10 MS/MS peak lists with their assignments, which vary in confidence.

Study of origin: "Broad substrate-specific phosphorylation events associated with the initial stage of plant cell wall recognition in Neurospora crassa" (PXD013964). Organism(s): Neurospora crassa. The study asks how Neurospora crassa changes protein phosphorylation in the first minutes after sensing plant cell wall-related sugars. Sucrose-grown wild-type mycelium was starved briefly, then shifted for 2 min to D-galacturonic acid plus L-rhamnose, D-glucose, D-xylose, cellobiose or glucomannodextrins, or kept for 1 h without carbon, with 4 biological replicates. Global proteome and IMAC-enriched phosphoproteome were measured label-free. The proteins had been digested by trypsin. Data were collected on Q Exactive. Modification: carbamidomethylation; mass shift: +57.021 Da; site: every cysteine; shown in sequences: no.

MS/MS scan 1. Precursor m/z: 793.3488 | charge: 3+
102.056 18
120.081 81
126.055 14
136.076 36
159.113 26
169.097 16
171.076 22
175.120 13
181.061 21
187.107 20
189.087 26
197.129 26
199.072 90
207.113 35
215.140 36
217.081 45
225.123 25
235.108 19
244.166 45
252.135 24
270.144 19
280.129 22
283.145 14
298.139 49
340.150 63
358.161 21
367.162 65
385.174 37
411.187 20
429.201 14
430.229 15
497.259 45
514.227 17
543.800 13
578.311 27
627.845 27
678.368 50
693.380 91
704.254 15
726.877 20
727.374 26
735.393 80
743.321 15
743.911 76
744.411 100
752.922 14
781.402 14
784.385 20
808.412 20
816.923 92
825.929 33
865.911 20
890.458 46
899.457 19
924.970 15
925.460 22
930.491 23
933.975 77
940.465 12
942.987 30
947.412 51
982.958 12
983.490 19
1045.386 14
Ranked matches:
1. ESVS[+79.9663]FYNTVSRPAS[+79.9663]PVGGHRA - 30%
2. ESVSFYNT[+79.9663]VSRPAS[+79.9663]PVGGHRA - 25%
3. ESVSFYNTVS[+79.9663]RPAS[+79.9663]PVGGHRA - 20%
4. ESVSFY[+79.9663]NTVSRPAS[+79.9663]PVGGHRA - 5%
The site of the modification is ambiguous.
Protein match: Glutamate 5-kinase (pro-4, Q7RYM2)
Neutral mass: 2377.025 Da
Annotation (first sequence):
a1	102.056
immonium F	120.081
immonium Y	136.076
a2	189.087
b2-18	199.072
b2	217.081
b3-18	298.139
b4-98	385.174
y5	497.259
y11-98^2	543.800
y7	693.380
y15-18^2	784.385
y16-98^2	825.929
y16-18^2	865.911
y17-98^2	899.457
y10-98	930.491
y18-98^2	982.958

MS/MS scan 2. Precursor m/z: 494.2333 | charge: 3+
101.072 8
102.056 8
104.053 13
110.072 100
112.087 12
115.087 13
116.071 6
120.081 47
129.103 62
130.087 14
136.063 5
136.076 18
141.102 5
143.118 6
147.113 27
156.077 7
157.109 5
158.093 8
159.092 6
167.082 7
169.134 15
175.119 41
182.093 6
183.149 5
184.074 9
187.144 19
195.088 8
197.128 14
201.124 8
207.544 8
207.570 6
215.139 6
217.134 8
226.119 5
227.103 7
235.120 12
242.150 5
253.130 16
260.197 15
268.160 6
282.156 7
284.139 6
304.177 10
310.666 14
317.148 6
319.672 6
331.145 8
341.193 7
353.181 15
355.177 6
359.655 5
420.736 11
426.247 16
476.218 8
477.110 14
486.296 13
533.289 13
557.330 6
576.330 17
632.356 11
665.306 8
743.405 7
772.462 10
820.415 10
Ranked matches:
1. RS[+79.9663]TVHGMVGMGIR - 50%
2. RST[+79.9663]VHGMVGMGIR - 50%
The site of the modification is ambiguous.
Protein match: Uncharacterized protein (NCU09824, V5INM4)
Neutral mass: 1479.678 Da
Annotation (first sequence):
immonium M	104.053
immonium H	110.072
immonium R-17	112.087
y1-18	157.109
y1-17	158.093
y1	175.119
b5-98^2	282.156
b6-98^2	310.666
b5^2	331.145
b6^2	359.655
b4-98	426.247
y5	533.289
y6	632.356
y8	820.415

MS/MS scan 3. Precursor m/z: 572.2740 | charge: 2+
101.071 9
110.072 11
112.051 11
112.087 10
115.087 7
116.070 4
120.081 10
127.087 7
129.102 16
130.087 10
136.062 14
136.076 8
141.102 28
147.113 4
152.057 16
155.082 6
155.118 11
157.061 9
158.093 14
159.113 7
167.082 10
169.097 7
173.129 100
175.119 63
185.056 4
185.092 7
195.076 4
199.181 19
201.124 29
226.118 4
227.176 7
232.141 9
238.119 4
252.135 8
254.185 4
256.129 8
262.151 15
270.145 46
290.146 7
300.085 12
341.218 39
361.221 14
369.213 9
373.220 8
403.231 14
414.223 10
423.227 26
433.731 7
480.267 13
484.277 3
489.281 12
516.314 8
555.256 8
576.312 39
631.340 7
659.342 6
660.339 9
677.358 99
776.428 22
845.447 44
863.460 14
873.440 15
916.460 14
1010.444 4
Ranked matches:
1. SLS[+79.9663]VTSQVSR - 98%
Modifications: phosphorylation on S3
Chemical formula: C43H79N14O20P
Protein match: Uncharacterized protein (NCU00110, Q7RYL8)
Neutral mass: 1142.533 Da
Residues whose order the peaks leave open: S1-L2
Annotation:
immonium Q	101.071
immonium R-17	112.087
y1-17	158.093
a2	173.129
y1	175.119
b2	201.124
y2	262.151
b3-98	270.145
y3	361.221
b4-98	369.213
y8-98^2	423.227
y4	489.281
y5	576.312
y6-18	659.342
y6-17	660.339
y6	677.358
y7	776.428
y8-98	845.447

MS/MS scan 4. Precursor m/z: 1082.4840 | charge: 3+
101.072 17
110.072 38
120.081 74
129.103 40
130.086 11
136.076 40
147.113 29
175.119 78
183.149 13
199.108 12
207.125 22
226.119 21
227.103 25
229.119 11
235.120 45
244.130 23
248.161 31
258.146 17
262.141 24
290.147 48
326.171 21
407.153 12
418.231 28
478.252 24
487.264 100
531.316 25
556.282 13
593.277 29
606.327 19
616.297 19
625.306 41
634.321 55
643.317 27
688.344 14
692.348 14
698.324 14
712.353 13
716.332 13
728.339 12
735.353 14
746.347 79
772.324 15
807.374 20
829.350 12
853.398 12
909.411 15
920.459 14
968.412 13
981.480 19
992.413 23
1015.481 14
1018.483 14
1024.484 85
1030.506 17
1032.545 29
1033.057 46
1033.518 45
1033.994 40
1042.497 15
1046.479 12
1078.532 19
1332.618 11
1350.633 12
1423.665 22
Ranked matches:
1. GYPHSASEYPPPPQVQS[+79.9663]PSLHYPPFDDR - 50%
2. GYPHSASEYPPPPQVQSPS[+79.9663]LHYPPFDDR - 40%
The site of the modification is ambiguous.
Protein match: Zn(2)-C6 fungal-type domain-containing protein (NCU01924, V5IQM8)
Neutral mass: 3244.430 Da
Annotation (first sequence):
immonium Q	101.072
immonium H	110.072
immonium F	120.081
immonium Y	136.076
y1	175.119
y2	290.147
y6-18	728.339
y6	746.347
b8	829.350
y7	909.411
y17-98^2	981.480
b9	992.413
y8	1046.479
y19-98^2	1078.532

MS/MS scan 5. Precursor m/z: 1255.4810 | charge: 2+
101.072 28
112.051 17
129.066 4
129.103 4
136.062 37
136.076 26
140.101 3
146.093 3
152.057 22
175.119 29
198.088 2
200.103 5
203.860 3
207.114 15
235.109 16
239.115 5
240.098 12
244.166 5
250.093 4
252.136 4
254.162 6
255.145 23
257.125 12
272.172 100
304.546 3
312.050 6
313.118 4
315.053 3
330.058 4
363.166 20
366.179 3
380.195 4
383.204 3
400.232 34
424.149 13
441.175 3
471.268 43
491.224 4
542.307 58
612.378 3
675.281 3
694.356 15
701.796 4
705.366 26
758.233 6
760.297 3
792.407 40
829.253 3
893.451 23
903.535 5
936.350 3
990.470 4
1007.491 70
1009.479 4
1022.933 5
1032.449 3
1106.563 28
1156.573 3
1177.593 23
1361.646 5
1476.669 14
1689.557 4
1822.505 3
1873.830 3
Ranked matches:
1. YAQQS[+79.9663]DYDS[+79.9663]DAVNTSYAAQPR - 90%
2. YAQQSDY[+79.9663]DS[+79.9663]DAVNTSYAAQPR - 5%
The site of the modification is ambiguous.
Modifications: phosphorylation on S5 and phosphorylation on S9
Chemical formula: C99H146N28O45P2
Protein match: Uncharacterized protein (NCU16972, V5IM67)
Neutral mass: 2508.947 Da
Residues whose order the peaks leave open: Y1-A2, S5-D10
Annotation (first sequence):
immonium Q	101.072
immonium Y	136.076
y1	175.119
AQ internal	200.103
a2	207.114
b2	235.109
y2-18	254.162
y2-17	255.145
QQ internal	257.125
y2	272.172
b3	363.166
y3-17	383.204
y3	400.232
y4	471.268
b4	491.224
y5	542.307
b6-98	675.281
y6	705.366
y7	792.407
y8	893.451
y9-17	990.470
y9	1007.491
y10	1106.563
y11	1177.593
y13-98	1361.646
y14-98	1476.669

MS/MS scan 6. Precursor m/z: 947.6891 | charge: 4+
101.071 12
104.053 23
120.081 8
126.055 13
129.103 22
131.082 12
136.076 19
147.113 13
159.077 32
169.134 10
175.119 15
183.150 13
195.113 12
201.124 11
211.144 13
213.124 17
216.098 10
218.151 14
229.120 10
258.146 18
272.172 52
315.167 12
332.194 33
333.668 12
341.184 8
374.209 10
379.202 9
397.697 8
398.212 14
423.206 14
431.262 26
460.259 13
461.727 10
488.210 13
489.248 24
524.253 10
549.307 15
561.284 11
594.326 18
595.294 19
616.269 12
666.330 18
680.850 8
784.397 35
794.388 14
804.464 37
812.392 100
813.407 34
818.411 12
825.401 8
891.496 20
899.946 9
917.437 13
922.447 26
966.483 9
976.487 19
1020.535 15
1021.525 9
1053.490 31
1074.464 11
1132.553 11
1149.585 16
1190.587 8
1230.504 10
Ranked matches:
1. SAVPPPMTAAQQMPPPQS[+79.9663]PEMASGAVEESPLYVNAK - 75%
2. SAVPPPMT[+79.9663]AAQQMPPPQSPEMASGAVEESPLYVNAK - 10%
3. SAVPPPMTAAQQMPPPQSPEMAS[+79.9663]GAVEESPLYVNAK - 5%
The site of the modification is ambiguous.
Protein match: Transcriptional activator HAP2 (NCU03033, Q7SGY4)
Neutral mass: 3786.727 Da
Annotation (first sequence):
immonium Q	101.071
immonium M	104.053
y1-18	129.103
a2	131.082
immonium Y	136.076
y1	147.113
b2	159.077
y2-17	201.124
ASG internal	216.098
y2	218.151
b3	258.146
y3-17	315.167
y3	332.194
PLY internal	374.209
PPPM internal	423.206
y4	431.262
PPPMT internal	524.253
b6	549.307
y5	594.326
PPPMTA internal	595.294
y7	804.464
y8	891.496
y9	1020.535
y10-17	1132.553
y10	1149.585
y23-98^2	1190.587

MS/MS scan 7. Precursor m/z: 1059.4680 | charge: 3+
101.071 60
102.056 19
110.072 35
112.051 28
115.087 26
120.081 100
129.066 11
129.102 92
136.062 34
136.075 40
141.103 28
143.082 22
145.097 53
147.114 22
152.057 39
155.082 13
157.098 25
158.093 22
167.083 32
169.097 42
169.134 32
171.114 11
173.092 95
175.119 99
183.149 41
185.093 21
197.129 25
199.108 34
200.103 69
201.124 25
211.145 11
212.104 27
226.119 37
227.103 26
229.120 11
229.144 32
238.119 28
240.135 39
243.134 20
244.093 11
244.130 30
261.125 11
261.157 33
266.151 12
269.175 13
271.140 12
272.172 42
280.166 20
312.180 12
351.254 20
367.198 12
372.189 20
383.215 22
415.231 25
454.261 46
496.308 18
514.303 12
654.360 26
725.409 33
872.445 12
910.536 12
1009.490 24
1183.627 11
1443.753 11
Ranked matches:
1. TAAQFSVS[+79.9663]PSTFQS[+79.9663]PISSSSFM[+15.9949]ASALAHR - 10%
2. TAAQFSVSPSTFQS[+79.9663]PIS[+79.9663]SSSFM[+15.9949]ASALAHR - 10%
3. TAAQFSVS[+79.9663]PSTFQSPIS[+79.9663]SSSFM[+15.9949]ASALAHR - 5%
4. TAAQFSVSPSTFQS[+79.9663]PISS[+79.9663]SSFM[+15.9949]ASALAHR - 5%
The site of the modification is ambiguous.
Neutral mass: 3175.382 Da
Annotation (first sequence):
immonium Q	101.071
immonium H	110.072
immonium F	120.081
a2	145.097
b2-18	155.082
y1-17	158.093
b2	173.092
y1	175.119
b3-18	226.119
b3	244.130
AAQ internal	271.140
y2	312.180
b4	372.189
y3	383.215
y4	496.308
y6	654.360
y7	725.409
y8	872.445

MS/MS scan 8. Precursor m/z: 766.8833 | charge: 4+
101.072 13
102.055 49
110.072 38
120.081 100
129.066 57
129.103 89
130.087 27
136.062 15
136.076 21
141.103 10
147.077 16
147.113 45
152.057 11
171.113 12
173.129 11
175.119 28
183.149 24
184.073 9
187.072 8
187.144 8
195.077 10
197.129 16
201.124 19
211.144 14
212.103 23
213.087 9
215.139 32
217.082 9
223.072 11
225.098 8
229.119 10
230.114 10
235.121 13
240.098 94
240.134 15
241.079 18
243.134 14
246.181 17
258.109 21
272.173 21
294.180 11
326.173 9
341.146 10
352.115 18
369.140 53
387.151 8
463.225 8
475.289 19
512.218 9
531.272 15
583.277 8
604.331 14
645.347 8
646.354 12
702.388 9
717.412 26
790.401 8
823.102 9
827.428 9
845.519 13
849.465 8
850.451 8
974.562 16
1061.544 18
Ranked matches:
1. EQEITSLSHKNS[+79.9663]VLESEVEKLETQVK - 35%
2. EQEITS[+79.9663]LSHKNSVLESEVEKLETQVK - 20%
3. EQEITSLS[+79.9663]HKNSVLESEVEKLETQVK - 15%
4. EQEIT[+79.9663]SLSHKNSVLESEVEKLETQVK - 10%
The site of the modification is ambiguous.
Neutral mass: 3063.504 Da
Annotation (first sequence):
immonium Q	101.072
a1	102.055
immonium H	110.072
y1-18	129.103
y1-17	130.087
y1	147.113
a2	230.114
b2-18	240.098
b2-17	241.079
y2	246.181
b2	258.109
b3-18	369.140
b3	387.151
y4	475.289
b5-18	583.277
y5	604.331
y11^2	645.347
y6	717.412
y7	845.519
y15-98^2	850.451
y8	974.562

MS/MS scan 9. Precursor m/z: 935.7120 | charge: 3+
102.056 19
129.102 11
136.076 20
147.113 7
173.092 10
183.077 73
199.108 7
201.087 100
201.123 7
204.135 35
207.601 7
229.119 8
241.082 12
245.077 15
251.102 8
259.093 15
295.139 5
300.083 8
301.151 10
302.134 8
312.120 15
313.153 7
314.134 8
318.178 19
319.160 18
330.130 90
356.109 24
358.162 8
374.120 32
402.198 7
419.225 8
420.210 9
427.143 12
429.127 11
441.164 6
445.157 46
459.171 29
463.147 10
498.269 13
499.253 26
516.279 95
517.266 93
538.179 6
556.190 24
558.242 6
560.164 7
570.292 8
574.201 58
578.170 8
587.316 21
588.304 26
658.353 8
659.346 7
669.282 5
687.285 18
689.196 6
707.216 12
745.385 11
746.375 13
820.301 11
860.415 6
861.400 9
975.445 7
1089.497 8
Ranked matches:
1. [+42.0106]-SAEEDLIDYS[+79.9663]DDELNNDSAAPTNGK - 85%
2. [+42.0106]-SAEEDLIDY[+79.9663]SDDELNNDSAAPTNGK - 15%
The site of the modification is ambiguous.
Modifications: acetylation on the N-terminus and phosphorylation on S10
Chemical formula: C111H170N29O54P
Protein match: ATP-dependent RNA helicase SUB2 (NCU09076, Q7RW10)
Neutral mass: 2804.114 Da
Residues whose order the peaks leave open: S1-A2, I7-N16
Annotation (first sequence):
a1	102.056
y1-18	129.102
immonium Y	136.076
y1	147.113
a2	173.092
b2-18	183.077
PT internal	199.108
b2	201.087
DL-28 internal	201.123
y2	204.135
DL internal	229.119
EE-18 internal	241.082
ED internal	245.077
EE internal	259.093
PTN-18 internal	295.139
y3-17	301.151
a3	302.134
b3-18	312.120
PTN internal	313.153
y3	318.178
b3	330.130
EED-18 internal	356.109
EDL internal	358.162
EED internal	374.120
y4-17	402.198
y4	419.225
b4-18	441.164
AEED internal	445.157
b4	459.171
y5-18	498.269
y5-17	499.253
y5	516.279
b5-18	556.190
y6-17	570.292
b5	574.201
y6	587.316
y7	658.353
b6	687.285
y8	745.385
y9	860.415

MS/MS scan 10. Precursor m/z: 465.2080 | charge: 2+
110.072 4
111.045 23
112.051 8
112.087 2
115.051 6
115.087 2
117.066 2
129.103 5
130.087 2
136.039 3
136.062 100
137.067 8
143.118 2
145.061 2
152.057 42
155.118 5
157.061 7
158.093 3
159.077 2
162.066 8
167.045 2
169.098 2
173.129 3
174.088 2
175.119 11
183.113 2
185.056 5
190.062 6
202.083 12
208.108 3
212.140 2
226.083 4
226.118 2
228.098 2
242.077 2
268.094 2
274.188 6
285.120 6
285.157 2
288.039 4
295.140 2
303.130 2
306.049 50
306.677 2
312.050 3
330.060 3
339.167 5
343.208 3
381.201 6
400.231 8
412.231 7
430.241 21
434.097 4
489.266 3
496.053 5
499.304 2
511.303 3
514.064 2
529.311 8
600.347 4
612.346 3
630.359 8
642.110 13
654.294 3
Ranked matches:
1. SNTVSS[+79.9663]VR - 70%
2. SNTVS[+79.9663]SVR - 30%
The site of the modification is ambiguous.
Protein match: Protein BZZ1 (NCU01161, Q1K869)
Neutral mass: 928.401 Da
Annotation (first sequence):
immonium R-17	112.087
y1-17	158.093
a2	174.088
y1	175.119
b2-17	185.056
b2	202.083
y2	274.188
b3-18	285.120
b3	303.130
y3-98	343.208
y4-98	430.241
y5-98	529.311
y6-98	630.359